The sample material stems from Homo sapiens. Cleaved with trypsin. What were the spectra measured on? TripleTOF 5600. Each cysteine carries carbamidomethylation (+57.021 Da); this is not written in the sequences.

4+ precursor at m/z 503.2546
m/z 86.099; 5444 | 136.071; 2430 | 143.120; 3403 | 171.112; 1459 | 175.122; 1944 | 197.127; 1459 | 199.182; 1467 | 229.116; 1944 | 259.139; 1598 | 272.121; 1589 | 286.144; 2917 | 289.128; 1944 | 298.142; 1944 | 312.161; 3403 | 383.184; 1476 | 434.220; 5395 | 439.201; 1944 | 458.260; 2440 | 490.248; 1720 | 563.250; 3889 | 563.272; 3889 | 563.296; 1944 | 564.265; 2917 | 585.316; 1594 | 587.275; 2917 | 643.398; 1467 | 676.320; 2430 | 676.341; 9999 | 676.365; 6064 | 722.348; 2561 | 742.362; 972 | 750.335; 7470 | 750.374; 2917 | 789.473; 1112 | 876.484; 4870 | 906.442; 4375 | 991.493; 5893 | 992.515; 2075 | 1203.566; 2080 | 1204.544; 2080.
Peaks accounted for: 175.122 is y1 +R | 434.220 is y3 +QM | 563.250 is y4 +E | 676.341 is y5 +L | 991.493 is y8 +DSI | 587.275 is b6 | 750.335 is b7 +Y | 906.442 is b9 +VG | 289.128 is y2-NH3 | 1203.566 is b12-H2O | 722.348 is a7 | 143.120 is int. GI-CO | 171.112 is int. GI | 197.127 is int. PV | 229.116 is int. ID | 86.099 is L/I immonium
Peptide call: APVDFGYVGIDSILEQMR (prob. 90%)
Theoretical neutral mass: 2008.9928 Da; Error: -1.7 ppm; Backbone bonds with an ion: 8 of 17; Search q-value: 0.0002; Protein: Septin-9 (SEPTIN9, Q9UHD8); Organism: Homo sapiens; Precursor neutral mass: 2008.989 Da